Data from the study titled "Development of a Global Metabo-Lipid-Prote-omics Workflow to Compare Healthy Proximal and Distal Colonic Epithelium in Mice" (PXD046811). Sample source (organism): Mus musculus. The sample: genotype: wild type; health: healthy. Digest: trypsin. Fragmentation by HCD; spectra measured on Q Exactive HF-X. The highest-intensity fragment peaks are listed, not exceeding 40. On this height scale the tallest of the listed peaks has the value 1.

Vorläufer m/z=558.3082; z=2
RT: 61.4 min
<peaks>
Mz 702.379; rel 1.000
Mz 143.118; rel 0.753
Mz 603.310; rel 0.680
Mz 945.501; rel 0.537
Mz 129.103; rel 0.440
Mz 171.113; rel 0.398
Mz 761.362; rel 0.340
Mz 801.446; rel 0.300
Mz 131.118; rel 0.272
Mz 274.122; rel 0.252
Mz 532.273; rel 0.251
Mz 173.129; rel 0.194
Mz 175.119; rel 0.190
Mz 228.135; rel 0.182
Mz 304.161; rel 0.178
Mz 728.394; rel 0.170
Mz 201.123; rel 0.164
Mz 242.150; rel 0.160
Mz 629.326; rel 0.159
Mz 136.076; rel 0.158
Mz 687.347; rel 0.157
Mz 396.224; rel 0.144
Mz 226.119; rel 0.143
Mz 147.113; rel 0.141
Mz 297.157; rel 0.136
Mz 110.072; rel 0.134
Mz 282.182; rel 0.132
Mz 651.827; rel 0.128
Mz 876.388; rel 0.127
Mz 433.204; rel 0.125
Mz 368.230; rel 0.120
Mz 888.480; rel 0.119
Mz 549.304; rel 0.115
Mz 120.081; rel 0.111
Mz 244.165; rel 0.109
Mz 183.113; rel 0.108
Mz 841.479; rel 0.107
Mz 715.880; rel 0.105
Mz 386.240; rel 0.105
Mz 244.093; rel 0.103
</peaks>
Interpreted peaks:
* 143.118 = a2
* 171.113 = b2
* 175.119 = y1
* 228.135 = b3
* 297.157 = b4-H2O
* 304.161 = y2
* 396.224 = b5-H2O
* 433.204 = y3
* 532.273 = y4
* 549.304 = precursor-H2O++
* 603.310 = y5
* 702.379 = y6
* 801.446 = y7
* 888.480 = y8
* 945.501 = y9
ID: GLGSVVAVEER [confident, 99%]
Modified residues: none; Mass error: +3.2 ppm; Matched intensity: 55%; Bonds covered: 9 of 10; From protein: Epididymis-specific alpha-mannosidase (Man2b2, O54782); Location: 953-963; Residues the ladder does not order: G1-L2